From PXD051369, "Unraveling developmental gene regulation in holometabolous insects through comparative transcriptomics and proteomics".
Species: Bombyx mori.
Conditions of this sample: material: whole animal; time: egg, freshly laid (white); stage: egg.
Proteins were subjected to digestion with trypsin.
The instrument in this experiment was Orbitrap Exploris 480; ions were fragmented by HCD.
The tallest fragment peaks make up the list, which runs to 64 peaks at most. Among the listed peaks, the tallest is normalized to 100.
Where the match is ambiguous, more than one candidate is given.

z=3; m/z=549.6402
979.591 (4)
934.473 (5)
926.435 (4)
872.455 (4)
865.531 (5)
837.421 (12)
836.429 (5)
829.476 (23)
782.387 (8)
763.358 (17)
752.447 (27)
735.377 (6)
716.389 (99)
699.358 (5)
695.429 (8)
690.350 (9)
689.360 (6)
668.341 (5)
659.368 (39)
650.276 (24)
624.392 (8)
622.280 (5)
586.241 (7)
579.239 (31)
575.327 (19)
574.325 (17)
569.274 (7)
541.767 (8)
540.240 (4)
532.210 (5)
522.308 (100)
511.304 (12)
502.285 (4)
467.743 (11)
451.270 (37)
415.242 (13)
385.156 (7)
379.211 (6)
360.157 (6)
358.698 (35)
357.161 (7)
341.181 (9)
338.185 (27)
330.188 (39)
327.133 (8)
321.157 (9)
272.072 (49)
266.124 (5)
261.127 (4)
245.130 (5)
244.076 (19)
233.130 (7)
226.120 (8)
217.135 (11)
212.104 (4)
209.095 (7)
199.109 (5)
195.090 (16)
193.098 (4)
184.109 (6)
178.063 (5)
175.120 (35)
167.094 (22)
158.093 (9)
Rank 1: NKPNDVNLGAIGH[+57.0215]LK
ID confidence: 0.35
Runners-up: NKPNDVNLGAIGHLK[+57.0215] - 0.05
The doubt is over which residue is modified.
Ions assigned (first sequence): b2-17 226.120, b9-18^2 467.743, y4 511.304, b5 569.274, y5 624.392, b6 668.341, y6 695.429, y7 752.447, b7 782.387, y8 865.531, b9-18 934.473, y9 979.591